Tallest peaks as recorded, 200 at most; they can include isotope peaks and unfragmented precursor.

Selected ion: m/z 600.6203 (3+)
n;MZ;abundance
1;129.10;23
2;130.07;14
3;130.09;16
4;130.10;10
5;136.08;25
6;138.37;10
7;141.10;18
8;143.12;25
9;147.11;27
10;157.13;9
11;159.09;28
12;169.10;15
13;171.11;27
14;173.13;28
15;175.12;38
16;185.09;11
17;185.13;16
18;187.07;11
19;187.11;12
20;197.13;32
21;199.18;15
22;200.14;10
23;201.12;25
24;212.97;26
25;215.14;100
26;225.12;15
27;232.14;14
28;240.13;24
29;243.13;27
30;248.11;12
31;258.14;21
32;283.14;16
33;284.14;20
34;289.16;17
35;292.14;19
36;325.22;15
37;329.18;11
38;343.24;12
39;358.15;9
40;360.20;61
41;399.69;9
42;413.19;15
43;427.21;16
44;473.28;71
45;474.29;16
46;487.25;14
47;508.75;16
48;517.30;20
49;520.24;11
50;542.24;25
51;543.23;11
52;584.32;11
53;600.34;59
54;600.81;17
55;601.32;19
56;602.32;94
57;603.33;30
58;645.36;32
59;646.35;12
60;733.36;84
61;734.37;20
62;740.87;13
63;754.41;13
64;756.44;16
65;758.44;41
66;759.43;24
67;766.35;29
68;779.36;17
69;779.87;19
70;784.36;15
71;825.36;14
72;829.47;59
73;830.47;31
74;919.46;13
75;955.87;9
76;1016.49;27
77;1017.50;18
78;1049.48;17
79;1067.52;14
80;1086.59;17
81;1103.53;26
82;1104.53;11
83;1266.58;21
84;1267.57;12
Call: ELPGHYSPWMEIANR
ID confidence: 0.99
Precursor error: -3.9 ppm
Explained intensity: 49%
Cleavages seen: 11 of 14
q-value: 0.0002
Protein's organism: Bos taurus
Order not fixed by the main ion series: E1-L2, P3-H5
What each peak is:
136.08 imm(Y)
157.13 internal-IA-CO
159.09 imm(W)
175.12 y1
185.09 internal-SP
185.13 internal-IA
215.14 a2
225.12 b2-H2O
243.13 b2
284.14 internal-PW
289.16 y2
292.14 internal-PGH
360.20 y3
473.28 y4
474.29 y4 iso1
508.75 y8²⁺
542.24 internal-PGHYS
584.32 y5-H2O
602.32 y5
603.33 y5 iso1
733.36 y6
734.37 y6 iso1
766.35 b7-H2O
779.36 y13²⁺
784.36 b7
919.46 y7
1016.49 y8
1017.50 y8 iso1
1049.48 b9-H2O
1103.53 y9
1104.53 y9 iso1
1266.58 y10

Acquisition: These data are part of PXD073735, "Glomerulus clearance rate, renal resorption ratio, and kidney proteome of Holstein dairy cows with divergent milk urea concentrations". The sample was taken from Bos taurus. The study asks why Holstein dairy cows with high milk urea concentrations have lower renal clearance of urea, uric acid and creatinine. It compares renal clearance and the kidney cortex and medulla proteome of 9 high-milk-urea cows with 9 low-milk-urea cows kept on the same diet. Experimental condition: strain: German Holstein; material: kidney cortex and medulla; medium: total mixed ration, 15% crude protein. The proteins underwent trypsin digestion. The measurements were made on Q Exactive HF.